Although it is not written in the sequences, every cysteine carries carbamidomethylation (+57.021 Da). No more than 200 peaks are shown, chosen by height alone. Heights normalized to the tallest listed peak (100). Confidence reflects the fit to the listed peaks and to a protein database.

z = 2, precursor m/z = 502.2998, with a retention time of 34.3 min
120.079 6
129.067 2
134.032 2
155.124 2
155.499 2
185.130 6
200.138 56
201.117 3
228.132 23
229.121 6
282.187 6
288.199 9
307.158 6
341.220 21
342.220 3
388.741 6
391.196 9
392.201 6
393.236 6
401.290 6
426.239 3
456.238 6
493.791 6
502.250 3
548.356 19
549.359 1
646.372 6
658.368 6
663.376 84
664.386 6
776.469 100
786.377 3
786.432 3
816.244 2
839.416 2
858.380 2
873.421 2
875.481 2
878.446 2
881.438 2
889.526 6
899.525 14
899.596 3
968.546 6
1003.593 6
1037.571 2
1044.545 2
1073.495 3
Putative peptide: NLIDFIIR
Confidence: 50%
Not ruled out: NILDFLLR (50%)
Mass alone cannot separate the I and L versions.
Observed mass: 1002.585 Da
Ion assignments (first sequence): y2 = 288.199; y3 = 401.290; y4 = 548.356; y5 = 663.376; y6 = 776.469; y6++ = 388.741; b2 = 228.132; b3 = 341.220; b4 = 456.238; a2 = 200.138; p-NH3++ = 493.791; p = 1003.593; imm. F = 120.079; b3 iso1 = 342.220; y4 iso1 = 549.359

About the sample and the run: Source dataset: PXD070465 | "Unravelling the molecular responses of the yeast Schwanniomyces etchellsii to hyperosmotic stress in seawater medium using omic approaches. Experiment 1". The sample: organism: Schwanniomyces etchellsii; strain: CECT 11406; material: yeast cells. Cleavage enzyme: trypsin. Instrument | TripleTOF 6600+.